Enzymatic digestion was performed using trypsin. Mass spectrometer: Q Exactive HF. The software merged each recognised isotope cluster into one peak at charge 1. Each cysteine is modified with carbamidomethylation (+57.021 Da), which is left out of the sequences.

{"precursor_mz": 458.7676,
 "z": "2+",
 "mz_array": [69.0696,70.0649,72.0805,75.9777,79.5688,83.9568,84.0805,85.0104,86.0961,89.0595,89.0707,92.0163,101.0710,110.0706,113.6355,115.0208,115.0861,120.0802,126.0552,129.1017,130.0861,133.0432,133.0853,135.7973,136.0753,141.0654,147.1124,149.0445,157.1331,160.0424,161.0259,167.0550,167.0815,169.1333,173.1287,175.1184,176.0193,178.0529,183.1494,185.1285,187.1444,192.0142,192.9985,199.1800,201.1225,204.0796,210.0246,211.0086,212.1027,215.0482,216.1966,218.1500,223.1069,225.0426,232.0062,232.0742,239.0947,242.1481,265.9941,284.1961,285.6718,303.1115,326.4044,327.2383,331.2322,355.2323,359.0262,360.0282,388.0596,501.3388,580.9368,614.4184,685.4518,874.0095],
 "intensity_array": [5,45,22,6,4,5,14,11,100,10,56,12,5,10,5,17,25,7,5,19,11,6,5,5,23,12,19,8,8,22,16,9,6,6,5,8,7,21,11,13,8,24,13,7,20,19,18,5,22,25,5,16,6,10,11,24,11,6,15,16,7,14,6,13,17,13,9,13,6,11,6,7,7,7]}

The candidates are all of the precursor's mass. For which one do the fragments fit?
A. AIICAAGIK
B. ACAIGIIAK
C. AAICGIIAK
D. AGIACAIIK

Selected: B, ACAIGIIAK.

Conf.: almost certain
Fragment annotation: 84.08 -> K-NH3 immonium, 86.10 -> L/I immonium, 129.10 -> y1-H2O, 130.09 -> y1-NH3, 133.04 -> C(cam) immonium, 147.11 -> y1, 201.12 -> y2-NH3, 204.08 -> a2, 218.15 -> y2, 232.07 -> b2, 242.15 -> int AIG, 284.20 -> int IGI, 303.11 -> b3, 331.23 -> y3, 355.23 -> int AIGI, 501.34 -> y5, 614.42 -> y6, 685.45 -> y7